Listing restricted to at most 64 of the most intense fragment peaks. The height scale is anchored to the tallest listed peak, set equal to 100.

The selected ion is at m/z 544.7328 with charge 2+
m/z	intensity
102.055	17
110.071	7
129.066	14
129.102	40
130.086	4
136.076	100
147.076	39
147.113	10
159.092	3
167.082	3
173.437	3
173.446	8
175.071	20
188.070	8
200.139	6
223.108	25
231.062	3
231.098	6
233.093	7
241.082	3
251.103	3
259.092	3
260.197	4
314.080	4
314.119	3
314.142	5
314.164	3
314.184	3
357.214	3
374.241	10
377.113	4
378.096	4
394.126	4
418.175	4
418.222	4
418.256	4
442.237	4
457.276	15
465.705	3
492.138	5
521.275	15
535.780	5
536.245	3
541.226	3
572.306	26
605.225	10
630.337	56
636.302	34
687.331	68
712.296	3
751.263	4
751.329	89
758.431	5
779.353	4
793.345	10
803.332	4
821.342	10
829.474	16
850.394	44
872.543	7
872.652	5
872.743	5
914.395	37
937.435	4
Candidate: SSYDDM[Oxidation]NLK (high, 99%)
Theoretical neutral mass: 1087.4492 Da
Error: +1.7 ppm
Matched intensity: 69%
Protein match: SUN domain-containing ossification factor (SUCO, Q9UBS9)
Protein positions: 1061-1069
Organism: Homo sapiens
Neutral mass: 1087.451 Da
Residues whose order the peaks leave open: none
Matched peaks: y1 +K at 147.11 | y2 +L at 260.20 | y3 +N at 374.24 | y4 +M[Oxidation] at 521.28 | y5 +D at 636.30 | y6 +D at 751.33 | y7 +Y at 914.40 | b2 +SS at 175.07 | y1-H2O at 129.10 | y1-NH3 at 130.09 | y3-NH3 at 357.21 | y4-CH4SO at 457.28 | y5-CH4SO at 572.31 | y6-CH4SO at 687.33 | y7-CH4SO at 850.39 | a2 at 147.08 | int. SY-CO at 223.11 | int. DD at 231.06 | int. SY-H2O at 233.09 | int. SY at 251.10 | int. DM[Oxidation]N at 377.11 | int. DDM[Oxidation] at 378.10 | int. YDD at 394.13 | int. DDM[Oxidation]N at 492.14 | Y immonium at 136.08

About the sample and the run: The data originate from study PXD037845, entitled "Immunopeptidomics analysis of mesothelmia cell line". Derived from Homo sapiens. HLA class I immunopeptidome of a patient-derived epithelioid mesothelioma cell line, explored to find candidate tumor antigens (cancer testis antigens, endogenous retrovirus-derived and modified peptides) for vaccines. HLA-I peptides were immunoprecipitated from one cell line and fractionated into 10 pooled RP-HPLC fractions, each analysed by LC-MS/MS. The spectra come from peptides that were not subjected to protease digestion. These spectra were measured on Orbitrap Fusion.